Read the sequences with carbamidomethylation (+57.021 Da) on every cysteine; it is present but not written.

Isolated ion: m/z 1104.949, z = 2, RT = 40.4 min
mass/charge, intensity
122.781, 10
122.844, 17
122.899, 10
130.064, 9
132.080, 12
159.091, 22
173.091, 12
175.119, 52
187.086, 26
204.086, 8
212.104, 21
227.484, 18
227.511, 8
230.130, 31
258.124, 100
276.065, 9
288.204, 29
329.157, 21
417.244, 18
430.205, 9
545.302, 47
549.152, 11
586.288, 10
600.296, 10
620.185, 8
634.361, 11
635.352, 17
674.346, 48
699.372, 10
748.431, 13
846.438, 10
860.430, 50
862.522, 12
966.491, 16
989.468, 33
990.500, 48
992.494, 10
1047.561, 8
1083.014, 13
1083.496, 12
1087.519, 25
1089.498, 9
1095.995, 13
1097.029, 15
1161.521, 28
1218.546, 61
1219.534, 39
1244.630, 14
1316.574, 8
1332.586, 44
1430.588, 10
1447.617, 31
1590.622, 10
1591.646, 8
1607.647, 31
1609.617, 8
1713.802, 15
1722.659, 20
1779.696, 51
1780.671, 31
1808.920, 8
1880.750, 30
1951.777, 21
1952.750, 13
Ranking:
* AWATGDCDNGGDEWEQEIR (99%)
Mods: only the fixed ones
Formula: C91H129N27O36S
Theoretical neutral mass: 2207.8814 Da
Share of listed intensity explained: 59%
Protein: Serine/threonine-protein phosphatase CPPED1 (CPPED1, Q58DC0)
Residues: 48-66
Observed mass: 2207.883 Da
Peak identities:
- 159.091: immonium W
- 173.091: int(AT)
- 175.119: y1+
- 230.130: a2+
- 258.124: b2+
- 276.065: int(DC)
- 288.204: y2+
- 329.157: b3+
- 417.244: y3+
- 430.205: b4+
- 545.302: y4+
- 674.346: y5+
- 860.430: y6+
- 989.468: y7+
- 1161.521: y9+
- 1218.546: y10+
- 1332.586: y11+
- 1430.588: y12-NH3+
- 1447.617: y12+
- 1590.622: y13-NH3+
- 1607.647: y13+
- 1722.659: y14+
- 1779.696: y15+
- 1880.750: y16+
- 1951.777: y17+

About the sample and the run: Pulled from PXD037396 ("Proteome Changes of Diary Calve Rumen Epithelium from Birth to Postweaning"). The biological material was derived from Bos taurus. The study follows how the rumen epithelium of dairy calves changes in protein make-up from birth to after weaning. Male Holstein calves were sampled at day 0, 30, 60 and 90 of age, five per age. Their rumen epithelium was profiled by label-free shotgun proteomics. Sample details: strain: Holstein; material: rumen epithelium. Digestion was done with trypsin. Acquisition: HCD on Q Exactive HF.